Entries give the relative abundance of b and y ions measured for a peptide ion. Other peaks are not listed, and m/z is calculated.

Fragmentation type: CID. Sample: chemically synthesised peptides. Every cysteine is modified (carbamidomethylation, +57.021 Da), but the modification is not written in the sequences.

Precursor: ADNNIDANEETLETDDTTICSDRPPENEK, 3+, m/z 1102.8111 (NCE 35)
1877.818, 1 [y16]
1861.757, 1 [b17]
1776.771, 1 [y15]
1760.709, 3 [b16]
1661.744, 2 [y14]
1645.682, 1 [b15]
1618.194, 1 [y28++]
1560.681, 1 [y27++]
1546.717, 3 [y13]
1530.655, 2 [b14]
1516.139, 1 [b27++]
1459.117, 2 [b26++]
1445.669, 1 [y12]
1429.608, 4 [b13]
1346.070, 2 [b24++]
1344.621, 1 [y11]
1300.565, 4 [b12]
1297.543, 100 [b23++]
1297.064, 100 [y22++]
1231.537, 13 [y10]
1187.481, 2 [b11]
1175.521, 44 [y20++]
1111.000, 11 [y19++]
1086.433, 11 [b10]
1071.506, 5 [y9]
1060.476, 22 [y18++]
1003.934, 46 [y17++]
984.474, 1 [y8]
957.391, 7 [b9]
939.413, 35 [y16++]
888.889, 14 [y15++]
869.448, 7 [y7]
831.375, 9 [y14++]
828.348, 4 [b8]
773.862, 9 [y13++]
723.338, 7 [y12++]
714.305, 8 [b7]
713.346, 10 [y6]
672.814, 8 [y11++]
643.268, 8 [b6]
616.294, 16 [y5]
616.272, 16 [y10++]
528.241, 24 [b5]
519.241, 2 [y4]
492.741, 1 [y8++]
435.227, 3 [y7++]
415.157, 7 [b4]
390.198, 2 [y3]
357.177, 1 [y6++]

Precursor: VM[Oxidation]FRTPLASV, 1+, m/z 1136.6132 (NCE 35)
1037.545, 100 [y9]
1019.534, 32 [b9]
932.502, 11 [b8]
890.509, 53 [y8]
861.465, 4 [b7]
748.381, 1 [b6]
743.441, 8 [y7]
651.328, 20 [b5]
587.340, 41 [y6]
550.281, 14 [b4]
486.292, 42 [y5]
394.180, 1 [b3]

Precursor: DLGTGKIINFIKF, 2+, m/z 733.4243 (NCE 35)
1300.762, 2 [b12]
1237.730, 6 [y11]
1180.709, 2 [y10]
1172.667, 100 [b11]
1079.661, 16 [y9]
1059.583, 39 [b10]
1022.640, 6 [y8]
912.515, 17 [b9]
894.545, 18 [y7]
798.472, 20 [b8]
781.461, 16 [y6]
685.388, 18 [b7]
675.911, 69 [y12++]
668.377, 22 [y5]
650.885, 4 [b12++]
619.369, 33 [y11++]
590.858, 7 [y10++]
586.837, 2 [b11++]
572.304, 6 [b6]
554.334, 10 [y4]
540.334, 4 [y9++]
530.295, 11 [b10++]
511.823, 1 [y8++]
444.209, 2 [b5]
407.265, 6 [y3]
391.234, 1 [y6++]
387.187, 4 [b4]
343.198, 1 [b7++]
294.181, 33 [y2]
286.140, 2 [b3]
229.118, 3 [b2]

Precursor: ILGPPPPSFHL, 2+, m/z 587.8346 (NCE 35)
1061.578, 1 [y10]
1043.567, 1 [b10]
948.494, 43 [y9]
906.508, 1 [b9]
891.472, 11 [y8]
794.420, 29 [y7]
759.440, 1 [b8]
697.367, 11 [y6]
672.408, 1 [b7]
600.314, 1 [y5]
575.355, 2 [b6]
531.293, 13 [y10++]
522.287, 10 [b10++]
503.261, 1 [y4]
478.302, 4 [b5]
474.751, 100 [y9++]
446.240, 58 [y8++]
416.229, 1 [y3]
397.713, 14 [y7++]
381.250, 3 [b4]
349.187, 2 [y6++]
300.661, 1 [y5++]
284.197, 4 [b3]
269.161, 1 [y2]
227.175, 11 [b2]

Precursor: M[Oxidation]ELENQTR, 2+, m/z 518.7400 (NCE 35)
889.437, 9 [y7]
862.361, 44 [b7]
761.313, 37 [b6]
760.395, 84 [y6]
647.311, 100 [y5]
633.255, 6 [b5]
519.212, 1 [b4]
445.222, 1 [y7++]
404.225, 12 [y3]
390.169, 60 [b3]
380.701, 8 [y6++]
324.159, 1 [y5++]
277.085, 43 [b2]
276.167, 20 [y2]
175.119, 23 [y1]

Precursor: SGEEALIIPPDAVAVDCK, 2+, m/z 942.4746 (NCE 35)
1737.836, 1 [b17]
1577.806, 1 [b16]
1481.803, 1 [y14]
1462.779, 2 [b15]
1410.766, 2 [y13]
1363.710, 1 [b14]
1297.682, 7 [y12]
1292.673, 1 [b13]
1193.605, 1 [b12]
1184.598, 25 [y11]
1122.568, 1 [b11]
1071.514, 100 [y10]
974.461, 1 [y9]
910.488, 1 [b9]
898.959, 1 [y17++]
877.408, 1 [y8]
870.448, 1 [y16++]
813.435, 45 [b8]
805.927, 1 [y15++]
762.381, 1 [y7]
700.351, 23 [b7]
691.344, 1 [y6]
649.345, 1 [y12++]
592.276, 1 [y5]
587.267, 6 [b6]
536.261, 1 [y10++]
521.239, 1 [y4]
487.734, 1 [y9++]
474.183, 1 [b5]
422.170, 1 [y3]
403.146, 1 [b4]
307.143, 1 [y2]
274.103, 1 [b3]

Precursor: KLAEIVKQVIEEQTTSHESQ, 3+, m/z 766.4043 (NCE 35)
1710.964, 1 [b15]
1515.692, 1 [y13]
1508.868, 1 [b13]
1387.634, 2 [y12]
1380.810, 2 [b12]
1288.565, 4 [y11]
1251.767, 3 [b11]
1175.481, 12 [y10]
1122.724, 5 [b10]
1085.055, 18 [y19++]
1076.068, 100 [b19++]
1046.438, 10 [y9]
1032.552, 45 [b18++]
1028.513, 28 [y18++]
1009.640, 8 [b9]
992.995, 4 [y17++]
968.031, 14 [b17++]
928.473, 6 [y16++]
917.396, 5 [y8]
910.572, 3 [b8]
899.501, 9 [b16++]
855.985, 7 [b15++]
822.397, 4 [y14++]
805.462, 15 [b14++]
789.337, 24 [y7]
782.513, 7 [b7]
758.350, 23 [y13++]
754.938, 36 [b13++]
694.320, 12 [y12++]
688.290, 20 [y6]
654.419, 15 [b6]
626.387, 10 [b11++]
588.244, 4 [y10++]
587.242, 7 [y5]
561.866, 12 [b10++]
555.350, 10 [b5]
505.324, 5 [b9++]
500.210, 7 [y4]
459.202, 3 [y8++]
442.266, 2 [b4]
395.172, 1 [y7++]
363.151, 1 [y3]
313.223, 2 [b3]
294.125, 1 [y5++]
278.179, 1 [b5++]
250.609, 1 [y4++]
242.186, 2 [b2]
234.108, 3 [y2]

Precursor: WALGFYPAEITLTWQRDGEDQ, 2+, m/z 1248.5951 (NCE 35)
1933.996, 3 [b16]
1921.893, 23 [y16]
1777.895, 3 [b15]
1758.829, 100 [y15]
1661.777, 4 [y14]
1649.836, 3 [b14]
1590.740, 11 [y13]
1463.757, 5 [b13]
1461.697, 16 [y12]
1362.709, 8 [b12]
1348.613, 32 [y11]
1249.625, 1 [b11]
1175.561, 42 [b20++]
1155.556, 6 [y20++]
1148.578, 16 [b10]
1134.481, 43 [y9]
1120.037, 17 [y19++]
1118.047, 18 [b19++]
1063.495, 8 [y18++]
1053.526, 3 [b18++]
1035.493, 9 [b9]
1033.433, 33 [y8]
1025.015, 7 [b17++]
967.502, 4 [b16++]
961.450, 12 [y16++]
906.451, 4 [b8]
879.918, 7 [y15++]
847.354, 10 [y7]
835.414, 1 [b7]
831.392, 2 [y14++]
738.361, 26 [b6]
731.352, 1 [y12++]
719.295, 13 [y6]
624.286, 1 [y10++]
575.298, 5 [b5]
563.194, 2 [y5]
448.167, 2 [y4]
428.229, 1 [b4]
391.146, 1 [y3]
371.208, 1 [b3]

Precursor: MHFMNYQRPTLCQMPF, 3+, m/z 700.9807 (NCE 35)
1579.697, 1 [b12]
1419.666, 1 [b11]
1306.582, 1 [b10]
1205.534, 1 [b9]
1149.554, 1 [y9]
1108.482, 1 [b8]
993.453, 2 [y8]
968.428, 1 [b15++]
952.380, 1 [b7]
919.901, 100 [b14++]
916.918, 1 [y14++]
896.400, 1 [y7]
854.381, 13 [b13++]
843.383, 1 [y13++]
824.322, 1 [b6]
795.353, 1 [y6]
790.352, 3 [b12++]
777.863, 1 [y12++]
710.337, 4 [b11++]
682.269, 2 [y5]
661.258, 1 [b5]
653.795, 1 [b10++]
639.310, 1 [y10++]
603.271, 1 [b9++]
575.281, 1 [y9++]
554.744, 5 [b8++]
547.216, 1 [b4]
522.238, 1 [y4]
476.694, 1 [b7++]
416.175, 1 [b3]
412.665, 1 [b6++]
394.180, 3 [y3]
274.111, 1 [b4++]
269.107, 1 [b2]
263.139, 27 [y2]

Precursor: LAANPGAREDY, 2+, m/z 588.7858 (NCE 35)
1063.480, 3 [y10]
995.490, 3 [b10]
992.443, 19 [y9]
921.406, 22 [y8]
880.464, 5 [b9]
807.363, 100 [y7]
751.421, 3 [b8]
710.310, 8 [y6]
653.289, 3 [y5]
595.320, 1 [b7]
582.252, 4 [y4]
532.244, 4 [y10++]
524.283, 2 [b6]
498.249, 29 [b10++]
496.725, 16 [y9++]
467.261, 2 [b5]
461.207, 8 [y8++]
440.735, 1 [b9++]
426.151, 1 [y3]
404.185, 27 [y7++]
376.214, 1 [b8++]
370.208, 23 [b4]
297.108, 3 [y2]
256.166, 6 [b3]
185.128, 8 [b2]
182.081, 2 [y1]